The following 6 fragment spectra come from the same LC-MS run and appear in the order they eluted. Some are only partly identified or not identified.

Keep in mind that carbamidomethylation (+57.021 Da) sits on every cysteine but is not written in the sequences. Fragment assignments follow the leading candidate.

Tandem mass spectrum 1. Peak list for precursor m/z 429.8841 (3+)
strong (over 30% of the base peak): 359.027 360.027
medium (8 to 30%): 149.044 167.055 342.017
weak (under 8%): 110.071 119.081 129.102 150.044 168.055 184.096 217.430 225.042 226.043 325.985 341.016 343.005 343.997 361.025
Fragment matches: {"immonium H": 110.07}
Proposed peptide: TQVVHESFQGR
Conf.: weak, 40%

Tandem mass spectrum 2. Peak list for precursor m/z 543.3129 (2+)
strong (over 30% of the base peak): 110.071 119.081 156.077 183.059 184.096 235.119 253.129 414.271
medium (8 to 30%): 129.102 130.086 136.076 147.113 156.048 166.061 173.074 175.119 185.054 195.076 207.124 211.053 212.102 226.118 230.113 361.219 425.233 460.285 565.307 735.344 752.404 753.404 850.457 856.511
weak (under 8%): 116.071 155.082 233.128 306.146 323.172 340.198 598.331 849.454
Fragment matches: none
Proposed peptide: unknown

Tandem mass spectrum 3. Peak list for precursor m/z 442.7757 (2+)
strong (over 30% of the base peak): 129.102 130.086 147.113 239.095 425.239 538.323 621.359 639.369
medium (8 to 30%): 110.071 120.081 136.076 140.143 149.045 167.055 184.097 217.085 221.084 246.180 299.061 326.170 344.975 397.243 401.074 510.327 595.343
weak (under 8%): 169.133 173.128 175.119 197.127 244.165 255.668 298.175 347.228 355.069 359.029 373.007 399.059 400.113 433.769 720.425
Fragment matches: none
Proposed peptide: not identified

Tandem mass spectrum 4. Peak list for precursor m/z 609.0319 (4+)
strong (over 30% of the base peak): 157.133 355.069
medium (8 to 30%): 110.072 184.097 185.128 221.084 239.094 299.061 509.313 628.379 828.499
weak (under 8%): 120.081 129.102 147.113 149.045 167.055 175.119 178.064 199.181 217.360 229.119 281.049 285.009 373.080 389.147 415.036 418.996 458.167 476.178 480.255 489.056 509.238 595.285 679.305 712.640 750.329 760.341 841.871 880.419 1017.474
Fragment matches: none
Proposed peptide: none found

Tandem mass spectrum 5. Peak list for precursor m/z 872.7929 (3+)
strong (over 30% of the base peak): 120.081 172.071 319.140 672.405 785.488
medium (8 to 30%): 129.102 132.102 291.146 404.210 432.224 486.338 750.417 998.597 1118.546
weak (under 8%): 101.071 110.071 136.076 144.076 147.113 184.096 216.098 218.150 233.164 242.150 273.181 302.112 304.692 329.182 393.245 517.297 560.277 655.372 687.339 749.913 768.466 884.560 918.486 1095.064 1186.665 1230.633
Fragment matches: none
Proposed peptide: no reliable match

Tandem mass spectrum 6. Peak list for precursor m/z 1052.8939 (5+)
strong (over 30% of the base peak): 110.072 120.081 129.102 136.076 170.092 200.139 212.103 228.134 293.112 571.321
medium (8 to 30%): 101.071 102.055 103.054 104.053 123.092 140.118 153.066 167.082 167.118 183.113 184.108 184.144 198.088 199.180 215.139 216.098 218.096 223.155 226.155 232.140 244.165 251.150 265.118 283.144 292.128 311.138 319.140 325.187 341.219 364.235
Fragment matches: none
Proposed peptide: unidentified

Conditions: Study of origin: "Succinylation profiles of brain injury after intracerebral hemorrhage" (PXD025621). Material from Mus musculus was analysed. Recorded for this sample: strain: C57BL/6; material: brain tissue; treatment: sham (saline injection); time: 3 days after surgery; extract: succinyllysine-enriched peptides. Proteins were digested with trypsin. MS/MS on Q Exactive HF, fragmentation by HCD.